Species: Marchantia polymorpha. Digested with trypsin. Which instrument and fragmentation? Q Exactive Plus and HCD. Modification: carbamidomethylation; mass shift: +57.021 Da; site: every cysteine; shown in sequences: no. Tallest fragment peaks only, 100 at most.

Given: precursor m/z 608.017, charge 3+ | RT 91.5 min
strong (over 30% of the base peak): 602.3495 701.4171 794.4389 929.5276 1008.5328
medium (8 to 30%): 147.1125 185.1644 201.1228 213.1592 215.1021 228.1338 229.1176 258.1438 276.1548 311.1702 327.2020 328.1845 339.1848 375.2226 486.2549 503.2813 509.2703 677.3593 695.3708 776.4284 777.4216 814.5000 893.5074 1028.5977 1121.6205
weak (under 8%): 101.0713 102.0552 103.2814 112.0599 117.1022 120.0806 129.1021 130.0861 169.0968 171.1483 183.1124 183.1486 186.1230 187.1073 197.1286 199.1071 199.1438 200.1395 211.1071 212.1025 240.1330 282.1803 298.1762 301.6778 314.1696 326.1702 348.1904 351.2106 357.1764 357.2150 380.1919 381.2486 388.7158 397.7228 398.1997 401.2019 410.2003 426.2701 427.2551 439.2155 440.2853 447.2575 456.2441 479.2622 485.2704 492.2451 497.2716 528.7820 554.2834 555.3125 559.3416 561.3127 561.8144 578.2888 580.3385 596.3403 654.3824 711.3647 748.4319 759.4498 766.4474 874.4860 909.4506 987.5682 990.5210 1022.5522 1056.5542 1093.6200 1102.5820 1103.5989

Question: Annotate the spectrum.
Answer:
ion	m/z
y1 +K	147.11
y2 +E	276.15
y3 +V	375.22
y4 +Q	503.28
y5 +V	602.35
y5(2+)	301.68
y6 +V	701.42
y6(2+)	351.21
y7 +L	814.50
y8 +D	929.53
y9 +V	1028.60
b2 +VP	197.13
b3 +T	298.18
b5 +PN	509.27
b7 +VS	695.37
b8 +V	794.44
b9 +V	893.51
b10 +D	1008.53
b11 +L	1121.62
y1-18	129.10
y1-17	130.09
y2-18	258.14
y3-18	357.22
y4-18	485.27
y4-17	486.25
b5-17	492.25
b7-18	677.36
b8-18	776.43
b10-18	990.52
b11-18	1103.60
a8	766.45
a11	1093.62
int(VS-18)	169.10
int(VV-28)	171.15
int(LV-28)	185.16
int(VS)	187.11
int(PT)	199.11
int(VV)	199.14
int(VQ-28)	200.14
int(DL-28)	201.12
int(PN)	212.10
int(LV)	213.16
int(VD)	215.10
int(VQ)	228.13
int(DL)	229.12
int(PNV)	311.17
int(VVD)	314.17
int(VVQ)	327.20
int(VDL)	328.18
int(QVE)	357.18
int(PNVS)	398.20
int(SVVD)	401.20
int(PTPN)	410.20
int(VVQV)	426.27
int(VVDL)	427.26
int(LVVQ)	440.29
int(VQVE)	456.24
int(PNVSV)	497.27
int(PNVSVV)	596.34
imm. Q	101.07
imm. E	102.06

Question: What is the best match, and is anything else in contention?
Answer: VPTPNVSVVDLVVQVEK
Match probability: 0.95

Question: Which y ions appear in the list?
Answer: y1, y2, y3, y4, y5, y6, y7, y8 and y9.

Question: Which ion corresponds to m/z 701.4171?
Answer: It is y6 at m/z 701.4171: the last 6 residues (VVQVEK), charge 1+.

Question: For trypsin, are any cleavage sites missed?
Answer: None were missed.

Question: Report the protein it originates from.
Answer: Glyceraldehyde-3-phosphate dehydrogenase (AXG93_4577s1050, A0A176W4W7), residues 302 to 318.